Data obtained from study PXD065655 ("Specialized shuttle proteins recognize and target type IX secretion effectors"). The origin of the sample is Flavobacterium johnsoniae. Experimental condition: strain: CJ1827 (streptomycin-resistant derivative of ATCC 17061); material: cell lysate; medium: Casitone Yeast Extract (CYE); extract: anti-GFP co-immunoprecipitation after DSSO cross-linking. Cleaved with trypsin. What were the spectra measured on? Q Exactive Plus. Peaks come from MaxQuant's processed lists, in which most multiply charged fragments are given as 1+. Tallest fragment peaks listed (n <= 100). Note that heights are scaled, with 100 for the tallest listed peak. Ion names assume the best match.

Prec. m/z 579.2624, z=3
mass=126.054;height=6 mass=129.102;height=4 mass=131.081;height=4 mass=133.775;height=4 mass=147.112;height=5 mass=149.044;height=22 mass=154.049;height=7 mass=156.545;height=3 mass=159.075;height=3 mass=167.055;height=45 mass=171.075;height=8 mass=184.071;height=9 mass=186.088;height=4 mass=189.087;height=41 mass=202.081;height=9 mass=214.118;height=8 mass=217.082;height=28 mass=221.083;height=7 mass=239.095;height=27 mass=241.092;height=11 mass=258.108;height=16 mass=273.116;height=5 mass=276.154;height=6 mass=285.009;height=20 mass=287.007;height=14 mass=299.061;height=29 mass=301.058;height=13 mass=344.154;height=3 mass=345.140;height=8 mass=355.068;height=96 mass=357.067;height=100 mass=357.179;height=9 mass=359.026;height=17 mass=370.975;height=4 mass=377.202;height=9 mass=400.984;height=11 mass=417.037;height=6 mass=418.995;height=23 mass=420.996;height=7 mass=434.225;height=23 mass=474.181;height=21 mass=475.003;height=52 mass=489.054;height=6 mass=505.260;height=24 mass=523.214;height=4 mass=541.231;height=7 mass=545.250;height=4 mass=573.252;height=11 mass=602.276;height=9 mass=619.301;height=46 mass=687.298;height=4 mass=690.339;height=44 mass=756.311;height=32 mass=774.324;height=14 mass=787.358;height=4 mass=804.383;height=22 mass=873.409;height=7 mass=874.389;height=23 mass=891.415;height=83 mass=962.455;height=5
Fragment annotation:
129.102 → y1-18
131.081 → int(SA-28)
147.112 → y1
159.075 → int(SA)
184.071 → int(NS-18)
186.088 → int(NA)
189.087 → a2
202.081 → int(NS)
214.118 → int(VN)
217.082 → b2
258.108 → int(EQ)
273.116 → int(NSA)
276.154 → y2
344.154 → int(ASNA)
345.140 → b3
377.202 → y3
434.225 → y4
474.181 → b4
505.260 → y5
573.252 → b5
602.276 → y6-17
619.301 → y6
687.298 → b6
690.339 → y7
756.311 → b7-18
774.324 → b7
787.358 → y8-17
804.383 → y8
873.409 → y9-18
874.389 → y9-17
891.415 → y9
962.455 → y10
Candidate sequences:
1. SEQEVNSASNANAGTEK	99%
Modifications: none | Chemical formula: C67H110N22O32 | Calculated mass: 1734.7656 Da | Matched intensity: 49% | Bonds covered: 15 of 16 | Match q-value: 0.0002 | Species: Flavobacterium johnsoniae | Residues whose order the peaks leave open: S1-E2